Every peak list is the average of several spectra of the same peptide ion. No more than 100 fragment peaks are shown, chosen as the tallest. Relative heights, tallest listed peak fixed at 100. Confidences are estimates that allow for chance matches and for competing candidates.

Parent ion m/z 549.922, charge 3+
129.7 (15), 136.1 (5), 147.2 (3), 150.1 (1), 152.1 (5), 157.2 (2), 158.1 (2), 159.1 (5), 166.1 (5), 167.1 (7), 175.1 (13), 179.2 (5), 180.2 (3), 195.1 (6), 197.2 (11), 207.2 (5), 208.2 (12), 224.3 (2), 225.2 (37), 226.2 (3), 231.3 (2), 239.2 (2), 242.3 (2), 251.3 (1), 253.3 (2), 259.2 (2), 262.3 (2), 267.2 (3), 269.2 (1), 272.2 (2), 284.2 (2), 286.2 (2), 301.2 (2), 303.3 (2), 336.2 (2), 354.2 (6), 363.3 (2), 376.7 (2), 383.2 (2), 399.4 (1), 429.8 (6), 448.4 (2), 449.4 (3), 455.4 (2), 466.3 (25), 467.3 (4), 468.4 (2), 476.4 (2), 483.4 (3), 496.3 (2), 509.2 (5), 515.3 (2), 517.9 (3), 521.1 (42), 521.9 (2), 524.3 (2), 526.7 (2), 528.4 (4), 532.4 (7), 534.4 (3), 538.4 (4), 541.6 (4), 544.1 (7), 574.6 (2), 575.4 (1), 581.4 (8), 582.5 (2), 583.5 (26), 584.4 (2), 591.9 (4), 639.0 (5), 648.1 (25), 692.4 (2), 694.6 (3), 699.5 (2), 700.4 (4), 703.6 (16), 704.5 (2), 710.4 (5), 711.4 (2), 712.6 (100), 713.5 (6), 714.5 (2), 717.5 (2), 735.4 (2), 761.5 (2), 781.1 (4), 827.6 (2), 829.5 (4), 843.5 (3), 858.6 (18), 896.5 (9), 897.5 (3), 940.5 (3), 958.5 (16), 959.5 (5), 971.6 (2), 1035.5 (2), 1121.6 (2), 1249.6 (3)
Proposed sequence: SHEELRWEDYQR - high
PTMs: none
Formula: C71H102N22O24
Monoisotopic mass: 1646.7437 Da
Order not fixed by the main ion series: none
Identified fragments:
175.1 y1 +R
152.1 y2^2 +Q
466.3 y3 +Y
581.4 y4 +D
710.4 y5 +E
896.5 y6 +W
526.7 y7^2 +R
583.5 y8^2 +L
648.1 y9^2 +E
712.6 y10^2 +E
781.1 y11^2 +H
521.1 y11^3
225.2 b2 +SH
354.2 b3 +E
483.4 b4 +E
376.7 b6^2 +LR
534.4 b8^2 +WE
591.9 b9^2 +D
158.1 y1-NH3
286.2 y2-NH3
703.6 y10-H2O^2
207.2 b2-H2O
208.2 b2-NH3
197.2 a2
136.1 Imm-Y
159.1 Imm-W
467.3 y3 13C
582.5 y4 13C
711.4 y5 13C
897.5 y6 13C

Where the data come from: Source species: Zea mays. Fragment ions were generated by HCD. The fragment scans are low resolution (about ±0.5 m/z).